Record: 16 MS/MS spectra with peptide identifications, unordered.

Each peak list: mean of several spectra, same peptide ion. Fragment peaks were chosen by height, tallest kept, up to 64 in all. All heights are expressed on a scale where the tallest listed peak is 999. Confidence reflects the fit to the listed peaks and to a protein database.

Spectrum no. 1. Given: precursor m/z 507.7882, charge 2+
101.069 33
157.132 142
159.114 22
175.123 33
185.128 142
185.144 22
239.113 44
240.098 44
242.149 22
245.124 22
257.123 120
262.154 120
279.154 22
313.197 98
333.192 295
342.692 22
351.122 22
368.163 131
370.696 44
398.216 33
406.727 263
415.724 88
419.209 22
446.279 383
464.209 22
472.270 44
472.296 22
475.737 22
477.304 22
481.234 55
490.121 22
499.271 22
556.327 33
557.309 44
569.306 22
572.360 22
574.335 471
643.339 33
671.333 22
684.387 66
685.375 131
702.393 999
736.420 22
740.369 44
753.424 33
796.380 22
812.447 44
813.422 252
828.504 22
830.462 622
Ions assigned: 175.123: y1 +R, 262.154: y2 +S, 333.192: y3 +A, 446.279: y4 +L, 574.335: y5 +Q, 702.393: y6 +Q, 830.462: y7 +Q, 415.724: y7++, 472.270: y8++ +L, 185.128: b2 +AL, 313.197: b3 +Q, 569.306: b5 +QQ, 753.424: b7 +LA, 245.124: y2-NH3, 556.327: y5-H2O, 557.309: y5-NH3, 279.154: y5-NH3++, 684.387: y6-H2O, 685.375: y6-NH3, 342.692: y6-H2O++, 812.447: y7-H2O, 813.422: y7-NH3, 406.727: y7-H2O++, 736.420: b7-NH3, 157.132: a2, 499.271: p-NH3++, 242.149: internal LQ, 257.123: internal QQ, 101.069: imm Q
Suggested sequence: ALQQQLASR (99%)
PTMs: none
Elemental formula: C42H75N15O14
Share of listed intensity explained: 87%
Residues whose order the peaks leave open: none

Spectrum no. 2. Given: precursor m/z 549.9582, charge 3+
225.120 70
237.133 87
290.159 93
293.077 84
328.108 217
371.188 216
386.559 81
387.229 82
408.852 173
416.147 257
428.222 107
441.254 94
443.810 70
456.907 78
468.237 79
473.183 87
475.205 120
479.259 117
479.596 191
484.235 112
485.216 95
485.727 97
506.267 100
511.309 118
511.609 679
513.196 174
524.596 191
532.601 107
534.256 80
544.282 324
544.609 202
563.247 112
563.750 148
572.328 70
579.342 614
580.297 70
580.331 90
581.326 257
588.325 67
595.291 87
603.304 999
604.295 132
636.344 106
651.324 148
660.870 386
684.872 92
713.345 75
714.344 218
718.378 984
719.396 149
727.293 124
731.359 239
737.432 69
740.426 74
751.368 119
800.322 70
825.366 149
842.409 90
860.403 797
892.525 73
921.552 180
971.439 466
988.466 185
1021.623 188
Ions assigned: 581.326: y5, 737.432: y6 +R, 921.552: y8 +AL, 579.342: y10++ +HV, 660.870: y11++ +Y, 718.378: y12++ +D, 479.259: y12+++, 511.609: y13+++ +P, 328.108: b3 +DPD, 727.293: b6 +YHV, 534.256: b9++ +ALR, 651.324: b11++ +PH, 751.368: b13++ +LS, 544.282: p-NH3+++, 416.147: internal DYH, 513.196: internal PDYH, 479.596: y12+++ isotope, 544.609: p-NH3+++ isotope
Suggested sequence: DPDYHVALRPHLSK (99%)
PTMs: none
Elemental formula: C74H114N22O21
Share of listed intensity explained: 42%
Residues whose order the peaks leave open: H5-V6, A7-L8, P10-H11, L12-S13

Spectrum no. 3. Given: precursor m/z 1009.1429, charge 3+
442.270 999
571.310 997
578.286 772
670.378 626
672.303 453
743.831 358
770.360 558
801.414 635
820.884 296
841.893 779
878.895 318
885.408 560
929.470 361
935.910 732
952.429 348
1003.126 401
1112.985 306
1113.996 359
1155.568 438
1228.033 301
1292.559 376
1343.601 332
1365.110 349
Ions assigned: 442.270: y4, 571.310: y5 +E, 670.378: y6 +V, 801.414: y7 +M, 929.470: y8 +Q, 1155.568: y10 +PE, 578.286: y10++, 743.831: y13++ +TDD, 841.893: y15++ +PV, 885.408: y16++ +S, 952.429: y26+++, 1343.601: b13, 672.303: b13++, 770.360: b15++ +PV, 820.884: b16++ +T, 935.910: b18++ +DD, 1112.985: b21++ +PEQ, 1228.033: b23++ +MV, 1292.559: b24++ +E, 1003.126: p-H2O+++
Suggested sequence: AVQGC(+57.02)QGVFHTASPVTDDPEQMVEPAVR (90%)
PTMs: carbamidomethylation on C5
Elemental formula: C128H201N37O44S2
Share of listed intensity explained: 91%
Residues whose order the peaks leave open: A1-V2, Q3-A12, P14-V15, P19-E20, P25-R28

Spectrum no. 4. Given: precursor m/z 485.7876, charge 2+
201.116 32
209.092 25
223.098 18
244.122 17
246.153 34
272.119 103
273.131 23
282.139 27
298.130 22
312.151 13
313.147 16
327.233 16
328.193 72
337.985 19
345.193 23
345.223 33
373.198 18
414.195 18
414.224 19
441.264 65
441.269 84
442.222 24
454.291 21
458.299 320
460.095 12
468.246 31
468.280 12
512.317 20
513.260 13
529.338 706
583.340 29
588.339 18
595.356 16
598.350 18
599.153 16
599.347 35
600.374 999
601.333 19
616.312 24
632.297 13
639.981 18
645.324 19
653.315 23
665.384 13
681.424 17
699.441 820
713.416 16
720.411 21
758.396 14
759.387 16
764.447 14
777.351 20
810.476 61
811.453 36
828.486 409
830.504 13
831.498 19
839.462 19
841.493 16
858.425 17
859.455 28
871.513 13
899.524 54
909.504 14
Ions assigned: 246.153: y2 +AR, 345.223: y3 +V, 458.299: y4 +L, 529.338: y5 +A, 600.374: y6 +A, 699.441: y7 +V, 828.486: y8 +E, 899.524: y9 +A, 272.119: b3 +AAE, 442.222: b5 +VA, 513.260: b6 +A, 328.193: y3-NH3, 441.269: y4-NH3, 512.317: y5-NH3, 583.340: y6-NH3, 810.476: y8-H2O, 811.453: y8-NH3, 441.264: y9-H2O++, 244.122: a3, 414.224: a5
Suggested sequence: AAEVAALVAR (99%)
PTMs: none
Elemental formula: C42H75N13O13
Share of listed intensity explained: 82%
Residues whose order the peaks leave open: A9-R10

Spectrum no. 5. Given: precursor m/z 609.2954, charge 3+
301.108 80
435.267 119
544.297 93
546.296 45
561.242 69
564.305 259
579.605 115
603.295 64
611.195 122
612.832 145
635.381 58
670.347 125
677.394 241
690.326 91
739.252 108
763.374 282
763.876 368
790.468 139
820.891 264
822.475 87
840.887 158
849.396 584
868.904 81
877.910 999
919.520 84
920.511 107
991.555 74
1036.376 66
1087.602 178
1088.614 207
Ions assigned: 435.267: y3 +FLR, 564.305: y4 +E, 677.394: y5 +I, 790.468: y6 +L, 919.520: y7 +E, 1087.602: y9 +PA, 544.297: y9++, 612.832: y10++ +H, 670.347: y11++ +D, 763.374: y13++ +GE, 820.891: y14++ +D, 849.396: y15++ +G, 877.910: y16++ +G, 301.108: b4, 739.252: b8, 1036.376: b11 +PAE, 546.296: y4-H2O, 840.887: y15-NH3++, 868.904: y16-H2O++, 603.295: p-H2O+++, 763.876: y13++ isotope, 1088.614: y9 isotope
Suggested sequence: AGGDGEDHPAELIEFLR (99%)
PTMs: none
Elemental formula: C79H120N22O28
Share of listed intensity explained: 87%
Residues whose order the peaks leave open: G5-E6, P9-A10, F15-R17

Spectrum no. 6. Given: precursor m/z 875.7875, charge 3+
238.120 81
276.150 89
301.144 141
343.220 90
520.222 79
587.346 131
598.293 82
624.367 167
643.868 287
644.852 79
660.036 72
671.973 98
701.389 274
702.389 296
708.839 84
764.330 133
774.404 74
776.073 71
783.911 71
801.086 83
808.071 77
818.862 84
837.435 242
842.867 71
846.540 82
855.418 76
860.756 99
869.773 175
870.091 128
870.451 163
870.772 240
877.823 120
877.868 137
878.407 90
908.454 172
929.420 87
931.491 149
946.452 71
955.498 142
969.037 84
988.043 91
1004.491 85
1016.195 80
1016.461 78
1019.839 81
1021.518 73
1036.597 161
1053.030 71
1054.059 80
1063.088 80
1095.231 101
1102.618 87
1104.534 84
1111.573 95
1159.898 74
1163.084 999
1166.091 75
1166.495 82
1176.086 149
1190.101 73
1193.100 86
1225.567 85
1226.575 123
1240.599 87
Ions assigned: 276.150: y2 +EK, 520.222: y4 +DE, 764.330: y6 +LM, 1163.084: y20++, 837.435: y22+++ +GK, 301.144: b3 +DGK, 624.367: b6 +PII, 1036.597: b10, 587.346: b11++ +H, 643.868: b12++ +L, 701.389: b13++ +D, 931.491: b17++, 988.043: b18++ +L, 869.773: p-H2O+++, 870.091: p-NH3+++
Suggested sequence: DGKPIIIEGIHLDPSIYLMDEEK (90%)
PTMs: none
Elemental formula: C118H189N27O38S
Share of listed intensity explained: 40%
Residues whose order the peaks leave open: G2-K3, P4-I6, I7-I10, P14-Y17, D20-E21, E22-K23

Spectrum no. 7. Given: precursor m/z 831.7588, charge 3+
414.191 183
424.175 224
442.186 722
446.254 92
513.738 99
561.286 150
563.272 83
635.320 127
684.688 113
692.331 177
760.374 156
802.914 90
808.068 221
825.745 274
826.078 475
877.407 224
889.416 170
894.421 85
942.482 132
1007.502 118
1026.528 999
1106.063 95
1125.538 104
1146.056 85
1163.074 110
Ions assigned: 446.254: y4, 561.286: y5 +D, 760.374: y7 +AQ, 889.416: y8 +E, 513.738: y9++ +H, 1125.538: y10 +V, 563.272: y10++, 942.482: y18++, 1026.528: y20++ +PA, 1163.074: y23++ +DGT, 808.068: y24+++ +P, 442.186: b5, 894.421: b11, 1007.502: b12 +L, 802.914: b17++, 424.175: b5-H2O, 414.191: a5, 825.745: p-H2O+++, 826.078: p-NH3+++
Suggested sequence: APDGTPAGGGLLYVVVHEAQDLEGK (90%)
PTMs: none
Elemental formula: C110H173N29O37
Share of listed intensity explained: 85%
Residues whose order the peaks leave open: D3-T5, P6-A7, G8-L11, Y13-V15, A19-Q20, L22-K25

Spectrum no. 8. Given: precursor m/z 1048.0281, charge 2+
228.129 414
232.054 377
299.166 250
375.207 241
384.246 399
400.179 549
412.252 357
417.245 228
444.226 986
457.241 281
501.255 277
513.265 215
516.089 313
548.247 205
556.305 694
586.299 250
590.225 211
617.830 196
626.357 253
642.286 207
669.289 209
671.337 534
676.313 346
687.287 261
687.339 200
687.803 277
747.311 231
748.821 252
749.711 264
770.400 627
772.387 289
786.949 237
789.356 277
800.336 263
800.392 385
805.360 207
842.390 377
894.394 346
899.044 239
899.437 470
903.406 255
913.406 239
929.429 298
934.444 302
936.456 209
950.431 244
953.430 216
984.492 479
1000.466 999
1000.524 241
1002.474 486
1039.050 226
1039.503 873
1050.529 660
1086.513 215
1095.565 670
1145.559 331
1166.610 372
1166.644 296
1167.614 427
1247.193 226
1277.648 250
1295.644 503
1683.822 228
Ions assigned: 556.305: y6, 671.337: y7 +D, 770.400: y8 +V, 1095.565: y11 +PLD, 1166.610: y12 +A, 1295.644: y13 +E, 1683.822: y16 +N(+0.98)C(+57.02)L, 842.390: y16++, 934.444: y18++ +AL, 228.129: b3 +AGV, 299.166: b4 +A, 412.252: b5 +L, 687.287: b7 +N(+0.98)C(+57.02), 800.392: b8 +L, 929.429: b9 +E, 1000.466: b10 +A, 1277.648: y13-H2O, 669.289: b7-H2O, 772.387: a8, 1039.503: p-NH3++, 1167.614: y12 isotope
Suggested sequence: AGVALN(+0.98)C(+57.02)LEAPLDVDIPGGGR (99%)
PTMs: deamidation on N6 and carbamidomethylation on C7
Elemental formula: C89H147N25O31S
Share of listed intensity explained: 42%
Residues whose order the peaks leave open: A1-V3, N6-C7, P11-D13, I16-R21

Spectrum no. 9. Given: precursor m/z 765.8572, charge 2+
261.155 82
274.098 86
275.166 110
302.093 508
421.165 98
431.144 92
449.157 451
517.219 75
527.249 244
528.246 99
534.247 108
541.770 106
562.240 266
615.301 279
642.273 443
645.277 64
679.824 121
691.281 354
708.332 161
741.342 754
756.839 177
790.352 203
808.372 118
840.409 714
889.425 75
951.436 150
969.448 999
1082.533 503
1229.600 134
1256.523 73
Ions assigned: 275.166: y2 +QK, 527.249: y4 +HD, 642.273: y5 +D, 741.342: y6 +V, 840.409: y7 +V, 969.448: y8 +E, 1082.533: y9 +L, 541.770: y9++, 1229.600: y10 +F, 615.301: y10++, 679.824: y11++ +E, 708.332: y12++ +G, 302.093: b3 +DGE, 449.157: b4 +F, 562.240: b5 +L, 691.281: b6 +E, 790.352: b7 +V, 889.425: b8 +V, 1256.523: b11 +DHD, 951.436: y8-H2O, 431.144: b4-H2O, 274.098: a3, 421.165: a4, 534.247: a5, 756.839: p-H2O++, 261.155: internal FL, 528.246: y4 isotope
Suggested sequence: DGEFLEVVDHDQK (99%)
PTMs: none
Elemental formula: C66H99N17O25
Share of listed intensity explained: 97%
Residues whose order the peaks leave open: H10-D11, Q12-K13

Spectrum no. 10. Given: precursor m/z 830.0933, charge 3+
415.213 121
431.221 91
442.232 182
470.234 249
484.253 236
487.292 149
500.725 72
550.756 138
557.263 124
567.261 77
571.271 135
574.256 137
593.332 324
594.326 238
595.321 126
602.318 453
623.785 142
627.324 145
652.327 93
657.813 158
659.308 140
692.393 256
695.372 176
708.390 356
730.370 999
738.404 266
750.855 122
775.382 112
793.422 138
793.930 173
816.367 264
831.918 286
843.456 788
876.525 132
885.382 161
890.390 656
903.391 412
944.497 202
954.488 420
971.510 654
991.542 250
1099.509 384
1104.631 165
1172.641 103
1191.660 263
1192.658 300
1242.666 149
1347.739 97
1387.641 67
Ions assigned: 487.292: y4, 602.318: y5 +D, 730.370: y6 +Q, 843.456: y7 +I, 971.510: y8 +Q, 1242.666: y11 +ASI, 695.372: y12++ +F, 793.422: y14++ +PV, 816.367: b7, 903.391: b8 +S, 1099.509: b10 +PV, 954.488: y8-NH3, 885.382: b8-H2O, 431.221: internal SPVF, 470.234: internal WSPV, 793.930: y14++ isotope
Suggested sequence: C(+57.02)LVAEGWSPVFASIQIQDALQR (90%)
PTMs: carbamidomethylation on C1
Elemental formula: C111H174N30O33S
Share of listed intensity explained: 48%
Residues whose order the peaks leave open: C1-W7, P9-V10, A12-I14, A19-R22

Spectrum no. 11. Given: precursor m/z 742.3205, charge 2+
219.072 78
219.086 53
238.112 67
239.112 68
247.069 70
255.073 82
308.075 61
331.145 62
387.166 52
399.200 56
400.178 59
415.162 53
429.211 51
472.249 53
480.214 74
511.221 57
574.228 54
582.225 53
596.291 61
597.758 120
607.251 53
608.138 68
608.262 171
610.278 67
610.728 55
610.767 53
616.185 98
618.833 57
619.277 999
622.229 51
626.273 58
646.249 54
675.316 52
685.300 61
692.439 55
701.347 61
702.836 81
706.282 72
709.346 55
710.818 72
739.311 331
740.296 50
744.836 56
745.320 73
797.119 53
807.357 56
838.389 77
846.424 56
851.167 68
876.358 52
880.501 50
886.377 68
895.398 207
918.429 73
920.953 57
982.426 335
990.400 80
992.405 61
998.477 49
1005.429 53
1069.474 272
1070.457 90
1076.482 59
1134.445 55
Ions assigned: 480.214: y4, 608.262: y5 +Q, 739.311: y6 +M, 838.389: y7 +V, 895.398: y8 +G, 982.426: y9 +S, 1069.474: y10 +S, 619.277: y12++ +PA, 247.069: b2 +DM, 415.162: b4 +PA, 646.249: b7 +SSG, 745.320: b8 +V, 876.358: b9 +M, 675.316: y6-CH4SO, 918.429: y9-CH4SO, 610.278: y12-H2O++, 610.767: y12-NH3++, 219.086: a2, 387.166: a4, 400.178: internal PASSG
Suggested sequence: DMPASSGVMQTM(+15.99)GR (99%)
PTMs: oxidation on M12
Elemental formula: C57H98N18O22S3
Share of listed intensity explained: 53%
Residues whose order the peaks leave open: D1-M2, P3-A4, T11-R14

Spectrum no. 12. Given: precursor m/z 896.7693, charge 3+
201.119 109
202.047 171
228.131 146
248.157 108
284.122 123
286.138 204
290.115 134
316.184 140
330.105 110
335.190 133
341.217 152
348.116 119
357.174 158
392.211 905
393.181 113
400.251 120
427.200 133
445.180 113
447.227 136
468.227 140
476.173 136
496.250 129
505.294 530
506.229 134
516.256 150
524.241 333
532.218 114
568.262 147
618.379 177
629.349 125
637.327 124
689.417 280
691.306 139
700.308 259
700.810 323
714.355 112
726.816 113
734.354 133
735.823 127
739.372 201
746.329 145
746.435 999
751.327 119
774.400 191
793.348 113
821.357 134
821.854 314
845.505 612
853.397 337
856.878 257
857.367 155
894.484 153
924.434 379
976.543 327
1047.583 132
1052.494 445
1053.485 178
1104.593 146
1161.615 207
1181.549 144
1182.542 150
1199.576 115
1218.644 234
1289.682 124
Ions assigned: 248.157: y2 +TK, 335.190: y3 +S, 392.211: y4 +G, 505.294: y5 +L, 618.379: y6 +L, 689.417: y7 +A, 746.435: y8 +G, 845.505: y9 +V, 286.138: b3 +DAV, 524.241: b5 +TH, 637.327: b6 +L, 853.397: b8 +TD, 427.200: b8++, 924.434: b9 +A, 1052.494: b10 +Q, 1181.549: b11 +E, 506.229: b5-H2O, 496.250: a5, 201.119: internal VT, 228.131: internal VGA, 341.217: internal VGAL, 1053.485: b10 isotope, 1182.542: b11 isotope
Suggested sequence: DAVTHLTDAQEW(+15.99)AGGGAM(+15.99)VGALLGSTK (99%)
PTMs: oxidation on W12 and oxidation on M18
Elemental formula: C114H182N32O41S
Share of listed intensity explained: 51%
Residues whose order the peaks leave open: D1-V3, T4-H5, T7-D8, W12-M18, T26-K27

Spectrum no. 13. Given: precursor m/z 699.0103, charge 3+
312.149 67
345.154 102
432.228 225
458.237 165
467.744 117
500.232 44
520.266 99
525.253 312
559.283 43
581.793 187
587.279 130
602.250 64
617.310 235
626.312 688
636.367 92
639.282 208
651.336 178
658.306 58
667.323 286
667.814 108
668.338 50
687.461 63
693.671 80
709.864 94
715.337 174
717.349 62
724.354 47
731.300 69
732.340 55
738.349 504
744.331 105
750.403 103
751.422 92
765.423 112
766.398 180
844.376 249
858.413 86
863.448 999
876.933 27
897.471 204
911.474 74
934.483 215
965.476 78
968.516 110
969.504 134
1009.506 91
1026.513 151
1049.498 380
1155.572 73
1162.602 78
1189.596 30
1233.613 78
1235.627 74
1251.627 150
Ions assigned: 636.367: y5, 750.403: y6 +N, 897.471: y7 +F, 1026.513: y8 +E, 1251.627: y10 +PQ, 626.312: y10++, 345.154: b3 +AC(+57.02)I, 458.237: b4 +I, 587.279: b5 +E, 715.337: b6 +Q, 844.376: b7 +E, 1233.613: y10-H2O, 617.310: y10-H2O++, 559.283: a5, 500.232: internal IEQE, 744.331: internal PQEFNQ
Suggested sequence: AC(+57.02)IIEQEPQEFNQFLTK (99%)
PTMs: carbamidomethylation on C2
Elemental formula: C93H143N23O30S
Share of listed intensity explained: 32%
Residues whose order the peaks leave open: A1-I3, P8-Q9, Q13-K17

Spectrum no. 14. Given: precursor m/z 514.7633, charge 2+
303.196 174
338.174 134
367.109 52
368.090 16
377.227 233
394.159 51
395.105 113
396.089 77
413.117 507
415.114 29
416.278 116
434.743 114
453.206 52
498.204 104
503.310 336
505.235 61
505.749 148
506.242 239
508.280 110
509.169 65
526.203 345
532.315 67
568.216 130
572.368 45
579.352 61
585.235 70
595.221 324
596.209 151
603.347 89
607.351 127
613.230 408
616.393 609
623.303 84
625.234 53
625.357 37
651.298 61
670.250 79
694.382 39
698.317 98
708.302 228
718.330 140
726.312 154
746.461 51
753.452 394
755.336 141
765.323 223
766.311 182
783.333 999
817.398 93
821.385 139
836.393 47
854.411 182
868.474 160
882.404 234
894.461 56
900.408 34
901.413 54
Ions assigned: 303.196: y3 +GVK, 416.278: y4 +L, 503.310: y5 +S, 616.393: y6 +L, 753.452: y7 +H, 377.227: y7++, 868.474: y8 +D, 434.743: y8++, 413.117: b3 +C(+57.02)DH, 526.203: b4 +L, 613.230: b5 +S, 726.312: b6 +L, 783.333: b7 +G, 882.404: b8 +V, 395.105: b3-H2O, 595.221: b5-H2O, 708.302: b6-H2O, 765.323: b7-H2O, 498.204: a4, 585.235: a5, 698.317: a6, 755.336: a7, 854.411: a8, 505.749: p-H2O++, 506.242: p-NH3++, 338.174: internal HLS, 453.206: internal DHLS
Suggested sequence: C(+57.02)DHLSLGVK (99%)
PTMs: carbamidomethylation on C1
Elemental formula: C43H73N13O14S
Share of listed intensity explained: 75%
Residues whose order the peaks leave open: none

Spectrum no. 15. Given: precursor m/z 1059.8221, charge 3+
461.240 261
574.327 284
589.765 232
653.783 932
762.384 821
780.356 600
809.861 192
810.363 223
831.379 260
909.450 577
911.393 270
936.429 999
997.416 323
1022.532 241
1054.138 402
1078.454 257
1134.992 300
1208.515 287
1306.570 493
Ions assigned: 461.240: y4, 574.327: y5 +L, 762.384: y7 +GM, 909.450: y8 +F, 1022.532: y9 +L, 809.861: y14++, 936.429: y17++ +PGV, 1306.570: b11, 653.783: b11++, 780.356: b14++ +PGV, 1078.454: b19++, 1134.992: b20++ +L, 1208.515: b21++ +F, 1054.138: p-NH3+++, 810.363: y14++ isotope
Suggested sequence: DRPAGHDWELEPGVTC(+57.02)GDYLFGMLQGTR (90%)
PTMs: carbamidomethylation on C16
Elemental formula: C138H205N39O44S2
Share of listed intensity explained: 86%
Residues whose order the peaks leave open: D1-E11, P12-V14, T15-Y19, G22-M23, Q25-R28

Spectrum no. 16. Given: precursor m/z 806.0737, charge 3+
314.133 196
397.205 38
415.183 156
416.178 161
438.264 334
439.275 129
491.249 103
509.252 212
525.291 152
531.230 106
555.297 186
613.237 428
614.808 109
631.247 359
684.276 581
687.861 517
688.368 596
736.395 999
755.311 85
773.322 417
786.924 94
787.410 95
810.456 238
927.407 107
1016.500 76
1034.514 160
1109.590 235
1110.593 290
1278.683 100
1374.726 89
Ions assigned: 438.264: y4, 525.291: y5 +S, 810.456: y8 +ATL, 1109.590: y11 +PAM, 555.297: y11++, 1374.726: y14 +PPA, 687.861: y14++, 736.395: y15++ +P, 786.924: y16++ +T, 314.133: b3 +(+42.01)-AEA, 415.183: b4 +T, 631.247: b6 +DT, 773.322: b8 +AA, 613.237: b6-H2O, 684.276: b7-H2O, 755.311: b8-H2O, 927.407: b10-H2O, 439.275: y4 isotope, 688.368: y14++ isotope, 1110.593: y11 isotope
Suggested sequence: (+42.01)-AEATDTAAATPPPAPAMATLSPPPK (90%)
PTMs: acetylation on the N-terminus
Elemental formula: C106H170N26O36S
Share of listed intensity explained: 84%
Residues whose order the peaks leave open: A1-A3, D5-T6, P12-A14, P15-M17, A18-L20, P22-K25

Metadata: The analysed material came from Zea mays. The fragments were produced by CID.